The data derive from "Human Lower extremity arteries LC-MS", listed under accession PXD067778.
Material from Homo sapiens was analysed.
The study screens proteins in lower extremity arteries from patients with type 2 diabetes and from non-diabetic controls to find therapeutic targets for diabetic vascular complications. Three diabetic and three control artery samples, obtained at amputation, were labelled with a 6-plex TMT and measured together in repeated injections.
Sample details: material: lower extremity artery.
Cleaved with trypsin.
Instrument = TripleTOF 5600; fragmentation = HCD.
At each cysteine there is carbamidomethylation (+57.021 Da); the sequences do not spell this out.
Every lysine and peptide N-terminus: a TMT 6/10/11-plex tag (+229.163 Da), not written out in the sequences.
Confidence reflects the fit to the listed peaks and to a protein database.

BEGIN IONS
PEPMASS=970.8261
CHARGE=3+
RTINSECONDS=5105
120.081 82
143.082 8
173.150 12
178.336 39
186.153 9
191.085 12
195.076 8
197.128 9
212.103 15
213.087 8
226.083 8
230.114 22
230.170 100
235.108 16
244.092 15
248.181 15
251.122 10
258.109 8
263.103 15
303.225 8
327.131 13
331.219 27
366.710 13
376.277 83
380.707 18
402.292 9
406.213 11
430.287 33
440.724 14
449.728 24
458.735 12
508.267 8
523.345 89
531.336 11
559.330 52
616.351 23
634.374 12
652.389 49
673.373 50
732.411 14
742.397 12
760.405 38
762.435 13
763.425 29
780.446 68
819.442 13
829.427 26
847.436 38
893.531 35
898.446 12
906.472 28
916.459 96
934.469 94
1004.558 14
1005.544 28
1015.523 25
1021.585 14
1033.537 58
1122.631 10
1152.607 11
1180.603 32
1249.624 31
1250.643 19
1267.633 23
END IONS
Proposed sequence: TVEGGSSSVFSMFDQTQIQEFK
Est. probability: 99%
Close rivals: -
Molecular formula: C123[13C]8H202N28[15N]2O42S
Monoisotopic mass: 2909.4523 Da
Precursor error: +1.4 ppm
Matched intensity: 84%
Cleavages seen: 18 of 21
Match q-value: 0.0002
Protein's organism: Homo sapiens
Observed mass: 2909.456 Da
Order not shown by the fragments: M12-Q15
Fragment assignments: 120.081 immonium F, 212.103 internal QT-H2O, 230.114 internal QT, 230.170 tag ion, 235.108 internal FS, 244.092 internal DQ, 258.109 internal QE, 263.103 internal FD, 303.225 a1, 331.219 b1, 376.277 y1, 402.292 a2, 430.287 b2, 523.345 y2, 531.336 a3, 559.330 b3, 616.351 b4, 634.374 y3-H2O, 652.389 y3, 673.373 b5, 732.411 a6, 742.397 b6-H2O, 760.405 b6, 762.435 y4-H2O, 763.425 y4-NH3, 780.446 y4, 819.442 a7, 829.427 b7-H2O, 847.436 b7, 893.531 y5, 906.472 a8, 916.459 b8-H2O, 934.469 b8, 1004.558 y6-NH3, 1005.544 a9, 1015.523 b9-H2O, 1021.585 y6, 1033.537 b9, 1122.631 y7, 1152.607 a10, 1180.603 b10, 1249.624 b11-H2O, 1267.633 b11